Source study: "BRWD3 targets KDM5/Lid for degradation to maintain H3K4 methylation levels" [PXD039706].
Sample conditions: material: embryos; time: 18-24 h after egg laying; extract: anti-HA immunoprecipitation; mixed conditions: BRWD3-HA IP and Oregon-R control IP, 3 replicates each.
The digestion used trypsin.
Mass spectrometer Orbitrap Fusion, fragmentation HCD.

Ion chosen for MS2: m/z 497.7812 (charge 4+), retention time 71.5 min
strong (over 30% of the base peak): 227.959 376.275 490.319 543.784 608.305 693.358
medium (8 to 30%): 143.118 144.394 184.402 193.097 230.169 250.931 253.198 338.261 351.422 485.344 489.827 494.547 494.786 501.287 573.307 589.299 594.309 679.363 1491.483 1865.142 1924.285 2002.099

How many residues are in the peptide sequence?
13 residues in total.

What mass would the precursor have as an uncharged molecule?
Computed: 1987.096 Da. Method: (m/z − 1.00728) × 4.

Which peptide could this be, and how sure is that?
[+229.1629]-EVDRLEDELGINK[+229.1629] - 99%

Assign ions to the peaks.
| m/z | ion |
|---|---|
| 376.275 | y1 |
| 490.319 | y2 |
| 573.307 | b3 |
| 543.784 | b7^2+ |
| 608.305 | b8^2+ |
| 693.358 | b10^2+ |
| 230.169 | cleaved tag |

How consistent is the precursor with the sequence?
Calculation gives m/z 497.7821, hence an error of -1.7 ppm.

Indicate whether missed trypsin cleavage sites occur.
1, C-terminal to R4.

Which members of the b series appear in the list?
b3, b7, b8 and b10.